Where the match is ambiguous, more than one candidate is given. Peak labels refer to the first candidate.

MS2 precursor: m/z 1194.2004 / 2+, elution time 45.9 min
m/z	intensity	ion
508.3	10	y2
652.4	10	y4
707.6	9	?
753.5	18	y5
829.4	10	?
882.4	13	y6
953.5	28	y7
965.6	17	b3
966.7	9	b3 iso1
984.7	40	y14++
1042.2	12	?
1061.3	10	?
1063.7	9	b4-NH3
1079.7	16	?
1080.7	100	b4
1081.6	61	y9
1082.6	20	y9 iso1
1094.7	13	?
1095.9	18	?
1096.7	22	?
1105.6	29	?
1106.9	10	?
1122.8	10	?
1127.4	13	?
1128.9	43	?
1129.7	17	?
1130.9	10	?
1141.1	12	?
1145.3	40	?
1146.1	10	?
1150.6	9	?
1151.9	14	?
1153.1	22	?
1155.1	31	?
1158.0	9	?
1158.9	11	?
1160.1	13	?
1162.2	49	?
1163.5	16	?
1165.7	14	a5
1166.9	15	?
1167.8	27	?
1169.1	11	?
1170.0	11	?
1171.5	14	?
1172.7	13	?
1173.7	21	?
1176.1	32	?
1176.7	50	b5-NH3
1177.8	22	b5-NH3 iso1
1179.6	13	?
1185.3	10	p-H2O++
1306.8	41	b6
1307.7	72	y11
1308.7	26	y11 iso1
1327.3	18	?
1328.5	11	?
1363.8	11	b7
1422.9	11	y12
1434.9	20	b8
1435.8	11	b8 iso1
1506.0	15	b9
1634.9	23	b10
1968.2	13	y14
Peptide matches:
  [+304.2071]-DK[+304.2071]LDILGAAETGSGK[+304.2071] | firm
Modified residues: a TMTpro tag on the N-terminus, a TMTpro tag on K2 and a TMTpro tag on K15; Elemental formula: C86[13C]21H182N20[15N]6O33; Monoisotopic mass: 2386.3889 Da; Mass error: -1.1 ppm; Share of listed intensity explained: 50%; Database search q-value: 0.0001; From protein: ATP-dependent RNA helicase DDX24 (DDX24, Q9GZR7); Location: 229-243; Organism: Homo sapiens; Measured neutral mass: 2386.386 Da; Residues the ladder does not order: K2-L3, G12-S13, G14-K15

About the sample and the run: Sample organism: Homo sapiens. Enzymatic digestion was performed using trypsin. MS instrument: Orbitrap Fusion Lumos | fragmentation: CID. Fragment tolerance: 0.5 m/z.